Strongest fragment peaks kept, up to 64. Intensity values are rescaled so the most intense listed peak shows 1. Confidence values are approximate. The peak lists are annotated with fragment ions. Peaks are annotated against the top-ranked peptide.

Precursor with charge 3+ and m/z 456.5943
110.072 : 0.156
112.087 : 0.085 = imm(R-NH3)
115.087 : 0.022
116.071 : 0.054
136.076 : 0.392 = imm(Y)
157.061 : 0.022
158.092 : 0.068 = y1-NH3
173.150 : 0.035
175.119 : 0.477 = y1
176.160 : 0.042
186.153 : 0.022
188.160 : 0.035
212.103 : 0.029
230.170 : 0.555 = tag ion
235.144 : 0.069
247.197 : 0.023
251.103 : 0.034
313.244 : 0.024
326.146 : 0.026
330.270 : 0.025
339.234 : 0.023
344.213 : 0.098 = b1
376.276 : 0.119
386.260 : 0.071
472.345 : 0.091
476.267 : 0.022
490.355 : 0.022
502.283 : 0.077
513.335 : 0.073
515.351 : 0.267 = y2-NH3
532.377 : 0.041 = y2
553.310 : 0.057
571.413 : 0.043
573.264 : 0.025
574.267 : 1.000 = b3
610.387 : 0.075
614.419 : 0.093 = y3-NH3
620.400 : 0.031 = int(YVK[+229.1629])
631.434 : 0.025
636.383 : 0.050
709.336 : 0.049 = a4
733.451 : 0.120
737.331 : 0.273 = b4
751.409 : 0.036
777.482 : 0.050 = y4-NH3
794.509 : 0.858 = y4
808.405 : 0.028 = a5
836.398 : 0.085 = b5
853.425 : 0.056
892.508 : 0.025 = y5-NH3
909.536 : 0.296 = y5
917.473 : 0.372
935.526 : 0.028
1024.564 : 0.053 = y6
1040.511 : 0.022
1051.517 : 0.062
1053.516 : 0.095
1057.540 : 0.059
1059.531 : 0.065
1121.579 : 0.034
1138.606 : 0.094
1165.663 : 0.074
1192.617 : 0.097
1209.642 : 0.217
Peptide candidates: {"[+229.1629]-NDDYVK[+229.1629]R": "confident, 99%"}
Mods: a TMT 6/10/11-plex tag on the N-terminus and a TMT 6/10/11-plex tag on K6; Chemical formula: C54[13C]8H100N14[15N]2O18; Calculated monoisotopic mass: 1366.7611 Da; Matched intensity: 63%; Bond coverage: 6 of 6; Precursor neutral mass: 1366.761 Da; Residues the ladder does not order: none

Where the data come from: The sample analysed here came from Staphylococcus aureus. Sample details: tmt mix: ticagrelor doses and temperatures (2D thermal proteome profiling). The protein sample was treated with trypsin for digestion. The mass spectrometer was Q Exactive.